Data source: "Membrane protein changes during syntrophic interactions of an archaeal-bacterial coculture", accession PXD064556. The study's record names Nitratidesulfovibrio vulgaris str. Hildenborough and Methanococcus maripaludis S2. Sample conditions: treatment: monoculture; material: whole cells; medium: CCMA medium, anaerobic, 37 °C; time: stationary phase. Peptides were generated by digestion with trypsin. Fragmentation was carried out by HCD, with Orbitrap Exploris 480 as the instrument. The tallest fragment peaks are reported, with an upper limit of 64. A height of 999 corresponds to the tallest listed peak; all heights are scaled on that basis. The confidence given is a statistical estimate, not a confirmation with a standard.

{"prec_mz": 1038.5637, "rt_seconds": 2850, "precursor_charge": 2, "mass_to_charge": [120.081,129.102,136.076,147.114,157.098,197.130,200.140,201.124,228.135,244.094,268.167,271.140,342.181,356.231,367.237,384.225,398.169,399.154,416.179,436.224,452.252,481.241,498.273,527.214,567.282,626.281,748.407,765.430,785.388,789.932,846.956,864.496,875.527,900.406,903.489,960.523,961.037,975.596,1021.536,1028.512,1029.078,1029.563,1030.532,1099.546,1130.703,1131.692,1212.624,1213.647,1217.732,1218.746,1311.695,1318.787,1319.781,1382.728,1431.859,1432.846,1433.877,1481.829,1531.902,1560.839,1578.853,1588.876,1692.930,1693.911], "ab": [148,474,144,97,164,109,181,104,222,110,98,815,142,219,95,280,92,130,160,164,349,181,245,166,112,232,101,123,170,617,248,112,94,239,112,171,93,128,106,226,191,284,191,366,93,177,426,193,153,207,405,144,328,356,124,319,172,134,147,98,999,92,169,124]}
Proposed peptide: GVNLNPVAVIAKDAFDFGTK
Reliability: very strong, 99%
Other possibilities: n/a
Modifications: none | Calculated monoisotopic mass: 2075.1051 Da | Cleavages seen: 15 of 19 | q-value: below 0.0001 | Protein: 5'-deoxyadenosine deaminase (dadD, Q6LX61) | Precursor neutral mass: 2075.113 Da | Order taken from the database: G1-V2, A14-F15, F17-T19
What each peak is: 147.11 = y1; 452.25 = y4; 567.28 = y5; 785.39 = y7; 900.41 = y8; 1028.51 = y9; 1099.55 = y10; 1212.62 = y11; 1311.70 = y12; 1382.73 = y13; 1481.83 = y14; 1578.85 = y15; 789.93 = y15²⁺; 846.96 = y16²⁺; 903.49 = y17²⁺; 960.52 = y18²⁺; 157.10 = b2; 271.14 = b3; 384.23 = b4; 498.27 = b5; 765.43 = b8; 864.50 = b9; 1560.84 = y15-H2O; 481.24 = b5-NH3; 748.41 = b8-NH3; 129.10 = a2; 356.23 = a4; 1029.56 = parent-H2O²⁺; 197.13 = internal-PV; 200.14 = internal-AK; 228.14 = internal-NL; 268.17 = internal-PVA; 342.18 = internal-NLN; 367.24 = internal-PVAV; 120.08 = imm(F)
Probable co-eluting peptide: QTADQVLTSGVVANIFLVAK/2 at m/z 1037.59, with 416.18 = b4; 1130.70 = y11; 1217.73 = y12; 1431.86 = y14